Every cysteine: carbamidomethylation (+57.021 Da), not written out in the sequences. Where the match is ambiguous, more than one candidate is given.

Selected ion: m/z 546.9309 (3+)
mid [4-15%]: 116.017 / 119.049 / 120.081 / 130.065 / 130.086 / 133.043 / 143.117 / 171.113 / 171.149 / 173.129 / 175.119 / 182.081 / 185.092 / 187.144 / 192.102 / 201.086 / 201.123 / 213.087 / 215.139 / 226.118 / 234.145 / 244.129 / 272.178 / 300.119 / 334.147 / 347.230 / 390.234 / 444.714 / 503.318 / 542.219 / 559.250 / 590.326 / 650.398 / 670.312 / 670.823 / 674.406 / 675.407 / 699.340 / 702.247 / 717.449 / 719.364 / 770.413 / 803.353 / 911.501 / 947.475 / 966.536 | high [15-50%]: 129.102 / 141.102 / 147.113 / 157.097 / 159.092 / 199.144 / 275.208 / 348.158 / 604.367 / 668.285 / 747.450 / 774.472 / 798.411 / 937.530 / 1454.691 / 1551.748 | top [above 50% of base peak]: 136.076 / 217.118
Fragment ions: 147.113 -> y1, 275.208 -> y2, 390.234 -> y3, 503.318 -> y4, 604.367 -> y5, 717.449 -> y6, 774.472 -> y7, 937.530 -> y8, 1454.691 -> y13, 1551.748 -> y14, 185.092 -> b2, 300.119 -> b3, 542.219 -> b6, 702.247 -> b7, 129.102 -> y1-H2O, 130.086 -> y1-NH3, 157.097 -> a2, 133.043 -> imm. C(cam), 136.076 -> imm. Y
Top hit: SPDGNACYGLTLDKK - 0.99
Calculated monoisotopic mass: 1637.7719 Da
Precursor error: -0.6 ppm
Matched intensity: 40%
Source protein: Macrophage mannose receptor 1-like (NEMVEDRAFT_v1g196785, A7RGD7)

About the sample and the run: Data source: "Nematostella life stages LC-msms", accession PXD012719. Sample origin: Nematostella vectensis. Protein digestion was performed with trypsin. Which instrument? Q Exactive. Fragments with a clear isotope pattern were recalculated as singly charged ions.